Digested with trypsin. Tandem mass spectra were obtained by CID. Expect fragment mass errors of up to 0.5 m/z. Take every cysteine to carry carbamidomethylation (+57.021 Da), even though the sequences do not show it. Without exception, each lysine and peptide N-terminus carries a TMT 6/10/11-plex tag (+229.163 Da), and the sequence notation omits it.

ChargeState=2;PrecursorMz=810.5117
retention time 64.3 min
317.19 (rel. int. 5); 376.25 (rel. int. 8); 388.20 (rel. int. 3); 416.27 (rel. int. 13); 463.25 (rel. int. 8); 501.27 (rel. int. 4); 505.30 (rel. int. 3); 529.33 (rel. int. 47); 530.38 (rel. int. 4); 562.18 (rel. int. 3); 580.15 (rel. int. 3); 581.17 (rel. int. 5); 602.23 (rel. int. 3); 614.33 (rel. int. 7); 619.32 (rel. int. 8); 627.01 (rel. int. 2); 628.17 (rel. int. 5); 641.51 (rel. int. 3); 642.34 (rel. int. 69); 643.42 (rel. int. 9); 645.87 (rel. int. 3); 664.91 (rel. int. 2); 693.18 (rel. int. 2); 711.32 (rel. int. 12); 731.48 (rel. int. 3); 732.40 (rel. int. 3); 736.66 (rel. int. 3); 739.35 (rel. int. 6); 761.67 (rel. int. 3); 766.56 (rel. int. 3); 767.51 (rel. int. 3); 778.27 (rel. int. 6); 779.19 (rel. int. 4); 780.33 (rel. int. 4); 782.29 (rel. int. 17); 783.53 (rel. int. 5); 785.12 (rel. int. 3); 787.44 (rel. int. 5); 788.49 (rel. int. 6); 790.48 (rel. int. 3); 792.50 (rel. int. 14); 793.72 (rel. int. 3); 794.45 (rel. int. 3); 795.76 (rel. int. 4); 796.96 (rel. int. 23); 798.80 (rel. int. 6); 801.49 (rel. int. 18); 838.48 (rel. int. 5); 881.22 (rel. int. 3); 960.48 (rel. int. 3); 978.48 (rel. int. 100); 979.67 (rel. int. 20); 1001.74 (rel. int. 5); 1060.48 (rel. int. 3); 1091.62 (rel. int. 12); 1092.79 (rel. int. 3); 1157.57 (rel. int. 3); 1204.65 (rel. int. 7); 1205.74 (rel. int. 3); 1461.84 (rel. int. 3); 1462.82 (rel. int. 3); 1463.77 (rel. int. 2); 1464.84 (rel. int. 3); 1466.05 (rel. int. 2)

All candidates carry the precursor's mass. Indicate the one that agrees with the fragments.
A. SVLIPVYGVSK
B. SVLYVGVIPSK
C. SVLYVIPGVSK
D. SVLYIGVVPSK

The answer is A, SVLIPVYGVSK. Matched b and y ion counts: 17 for A, 9 for B, 11 for C and 9 for D.

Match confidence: 99%
Fragment ions: {"y7": 978.48, "b4": 642.34, "b3": 529.33, "y7 iso1": 979.67, "p-H2O++": 801.49, "y5": 782.29, "b2": 416.27, "y8": 1091.62, "b4 iso1": 643.42, "y4": 619.32, "y2": 463.25, "y1": 376.25, "a4": 614.33, "y9": 1204.65, "b5": 739.35, "b6": 838.48, "b1": 317.19, "a3": 501.27, "b3 iso1": 530.38, "y3": 562.18, "y7-H2O": 960.48, "y9 iso1": 1205.74, "a2": 388.20, "y8 iso1": 1092.79, "y4-NH3": 602.23, "b9": 1157.57}